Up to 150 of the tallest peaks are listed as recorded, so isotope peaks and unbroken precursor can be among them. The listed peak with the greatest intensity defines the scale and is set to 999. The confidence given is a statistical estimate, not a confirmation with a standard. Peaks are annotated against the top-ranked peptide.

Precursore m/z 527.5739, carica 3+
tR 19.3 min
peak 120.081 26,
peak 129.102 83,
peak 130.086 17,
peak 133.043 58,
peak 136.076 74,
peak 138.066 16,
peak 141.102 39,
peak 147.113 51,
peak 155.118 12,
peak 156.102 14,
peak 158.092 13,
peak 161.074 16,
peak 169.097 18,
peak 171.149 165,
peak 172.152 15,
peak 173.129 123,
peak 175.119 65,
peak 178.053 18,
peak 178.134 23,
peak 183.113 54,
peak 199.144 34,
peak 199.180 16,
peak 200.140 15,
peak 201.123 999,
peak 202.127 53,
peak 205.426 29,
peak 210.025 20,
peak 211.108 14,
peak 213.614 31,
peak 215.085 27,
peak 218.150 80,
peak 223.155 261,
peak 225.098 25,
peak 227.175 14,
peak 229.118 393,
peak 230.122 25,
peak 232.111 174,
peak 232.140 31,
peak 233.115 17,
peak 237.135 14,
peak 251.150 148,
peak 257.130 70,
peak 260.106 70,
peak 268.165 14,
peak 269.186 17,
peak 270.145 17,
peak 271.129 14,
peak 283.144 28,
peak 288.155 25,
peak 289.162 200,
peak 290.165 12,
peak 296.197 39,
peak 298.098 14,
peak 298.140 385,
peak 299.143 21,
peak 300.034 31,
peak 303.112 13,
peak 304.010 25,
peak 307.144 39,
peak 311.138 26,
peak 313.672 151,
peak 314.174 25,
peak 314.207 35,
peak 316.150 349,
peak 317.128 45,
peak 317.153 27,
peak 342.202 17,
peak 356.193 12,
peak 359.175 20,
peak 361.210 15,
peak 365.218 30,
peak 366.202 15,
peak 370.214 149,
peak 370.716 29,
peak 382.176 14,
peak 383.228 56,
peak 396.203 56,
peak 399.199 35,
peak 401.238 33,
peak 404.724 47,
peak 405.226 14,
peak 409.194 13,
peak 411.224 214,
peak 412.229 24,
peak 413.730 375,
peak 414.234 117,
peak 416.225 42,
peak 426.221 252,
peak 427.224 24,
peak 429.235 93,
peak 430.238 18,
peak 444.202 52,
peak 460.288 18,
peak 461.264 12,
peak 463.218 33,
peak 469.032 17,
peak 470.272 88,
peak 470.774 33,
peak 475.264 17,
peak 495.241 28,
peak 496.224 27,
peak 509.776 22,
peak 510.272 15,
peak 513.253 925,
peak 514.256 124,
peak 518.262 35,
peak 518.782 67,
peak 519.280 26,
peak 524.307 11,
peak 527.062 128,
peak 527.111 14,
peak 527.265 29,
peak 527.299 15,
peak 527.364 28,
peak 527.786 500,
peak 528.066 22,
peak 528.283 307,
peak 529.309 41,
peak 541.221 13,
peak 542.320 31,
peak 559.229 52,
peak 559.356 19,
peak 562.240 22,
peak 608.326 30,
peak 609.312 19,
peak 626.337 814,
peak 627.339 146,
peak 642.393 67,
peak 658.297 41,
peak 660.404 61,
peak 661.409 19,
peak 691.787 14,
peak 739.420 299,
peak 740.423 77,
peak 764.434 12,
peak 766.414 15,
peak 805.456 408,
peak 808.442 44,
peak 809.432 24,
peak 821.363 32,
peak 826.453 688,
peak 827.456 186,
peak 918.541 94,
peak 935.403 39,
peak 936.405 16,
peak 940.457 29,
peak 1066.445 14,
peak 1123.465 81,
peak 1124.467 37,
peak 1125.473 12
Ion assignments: 147.113 (y1); 307.144 (y2); 444.202 (y3); 559.229 (y4); 658.297 (y5); 821.363 (y6); 935.403 (y7); 1066.445 (y8); 1123.465 (y9); 562.240 (y9^2+); 691.787 (y11^2+); 199.144 (b2); 359.175 (b3); 129.102 (y1-H2O); 130.086 (y1-NH3); 541.221 (y4-H2O); 171.149 (a2); 133.043 (immonium C(cam)); 136.076 (immonium Y); 172.152 (a2 isotope); 936.405 (y7 isotope); 1124.467 (y9 isotope); 1125.473 (y9 2nd isotope)
Peptide matches:
* VVC[+57.0215]VGMNYVDHC[+57.0215]K (90%)
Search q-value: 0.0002
Measured neutral mass: 1579.700 Da
Order taken from the database: none
Likely co-fragmented peptide: DLSLLSHGGR (2+, m/z 527.79): 175.119 (y1); 229.118 (b2); 232.140 (y2); 289.162 (y3); 316.150 (b3); 426.221 (y4); 429.235 (b4); 513.253 (y5); 542.320 (b5); 626.337 (y6); 739.420 (y7); 766.414 (b7); 826.453 (y8)

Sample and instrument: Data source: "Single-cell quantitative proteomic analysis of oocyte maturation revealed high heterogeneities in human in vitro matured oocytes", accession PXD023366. The sample material stems from Homo sapiens. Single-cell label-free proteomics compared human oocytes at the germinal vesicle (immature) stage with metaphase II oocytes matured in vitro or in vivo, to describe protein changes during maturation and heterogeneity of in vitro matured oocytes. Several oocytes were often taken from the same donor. Single oocytes lysed in RapiGest, reduced with DTT, alkylated with iodoacetamide, digested with trypsin, desalted on StageTips; label-free LC-MS/MS on a Q Exactive HF. The sample: material: oocyte (single cell); time: metaphase II; treatment: in vitro maturation. Proteins were subjected to digestion with trypsin. Acquisition: HCD on Q Exactive HF.